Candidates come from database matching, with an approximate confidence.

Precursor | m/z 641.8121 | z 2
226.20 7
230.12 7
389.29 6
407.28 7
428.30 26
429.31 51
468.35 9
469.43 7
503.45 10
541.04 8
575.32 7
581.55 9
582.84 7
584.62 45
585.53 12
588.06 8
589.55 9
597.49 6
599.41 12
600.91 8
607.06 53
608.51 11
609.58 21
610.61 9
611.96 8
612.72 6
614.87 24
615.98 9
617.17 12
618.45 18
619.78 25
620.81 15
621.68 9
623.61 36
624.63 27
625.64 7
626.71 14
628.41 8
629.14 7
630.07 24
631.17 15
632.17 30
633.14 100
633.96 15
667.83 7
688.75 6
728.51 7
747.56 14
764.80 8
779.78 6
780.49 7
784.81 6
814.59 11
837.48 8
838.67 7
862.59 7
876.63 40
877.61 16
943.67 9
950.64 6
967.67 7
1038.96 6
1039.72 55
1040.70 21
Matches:
#1 DKYEEDVASVK (near certain, 99%)
Modifications: none | Formula: C55H87N13O22 | Precursor mass error: +0.6 ppm | Share of listed intensity explained: 35% | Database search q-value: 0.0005 | Measured neutral mass: 1281.610 Da | Residues the ladder does not order: V7-A8, S9-K11
Marked peaks: b2-H2O = 226.20 | b3-H2O = 389.29 | b3 = 407.28 | y5 = 503.45 | y10^2 = 584.62 | y6 = 618.45 | precursor-H2O^2 = 633.14 | y7 = 747.56 | b6 = 780.49 | b7-NH3 = 862.59 | y8 = 876.63 | y8 13C = 877.61 | b8 = 950.64 | y9 = 1039.72 | y9 13C = 1040.70

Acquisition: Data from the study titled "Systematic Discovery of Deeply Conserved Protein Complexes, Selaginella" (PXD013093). The sample derives from Selaginella moellendorffii. Conditions of this sample: run type: fraction series; material: green tissue; extract: native protein extract, size exclusion chromatography; fraction: SEC fraction 23. The proteins underwent trypsin digestion. What were the spectra measured on? Orbitrap Fusion Lumos. Expect fragment mass errors of up to 0.5 m/z.